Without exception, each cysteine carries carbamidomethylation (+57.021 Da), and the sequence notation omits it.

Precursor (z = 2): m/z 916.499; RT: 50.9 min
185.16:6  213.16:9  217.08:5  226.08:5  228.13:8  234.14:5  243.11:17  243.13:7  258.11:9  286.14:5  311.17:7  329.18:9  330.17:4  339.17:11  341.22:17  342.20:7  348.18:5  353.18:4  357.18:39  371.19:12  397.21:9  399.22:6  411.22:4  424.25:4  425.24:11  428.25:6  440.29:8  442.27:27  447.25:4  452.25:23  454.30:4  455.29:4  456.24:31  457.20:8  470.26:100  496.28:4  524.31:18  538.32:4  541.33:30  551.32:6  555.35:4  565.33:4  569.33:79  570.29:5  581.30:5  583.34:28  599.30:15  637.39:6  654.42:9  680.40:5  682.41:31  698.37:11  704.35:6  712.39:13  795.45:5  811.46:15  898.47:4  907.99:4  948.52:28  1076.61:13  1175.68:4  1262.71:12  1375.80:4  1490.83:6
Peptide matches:
- NQVDISVKPGAQVVYSK [very strong, 99%]
Mods: none | Theoretical neutral mass: 1830.9840 Da | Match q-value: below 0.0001 | Stretches of unproven order: N1-Q2, P9-V13, S16-K17
Peak annotations:
y2 +SK 234.14
y3 +Y 397.21
y4 +V 496.28
y9 948.52
y10 +K 1076.61
y11 +V 1175.68
y12 +S 1262.71
y13 +I 1375.80
y14 +D 1490.83
y15(2+) +V 795.45
b2 +NQ 243.11
b4 +VD 457.20
b5 +I 570.29
b2-17 226.08
precursor-17(2+) 907.99

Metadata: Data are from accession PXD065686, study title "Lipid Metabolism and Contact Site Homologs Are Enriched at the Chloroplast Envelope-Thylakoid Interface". The sample derives from Lathyrus oleraceus. Conditions of this sample: material: chloroplast membrane fraction; extract: sucrose gradient membrane fraction, in-gel tryptic digest. Enzymatic digestion was performed using trypsin. The instrument used was Orbitrap Eclipse.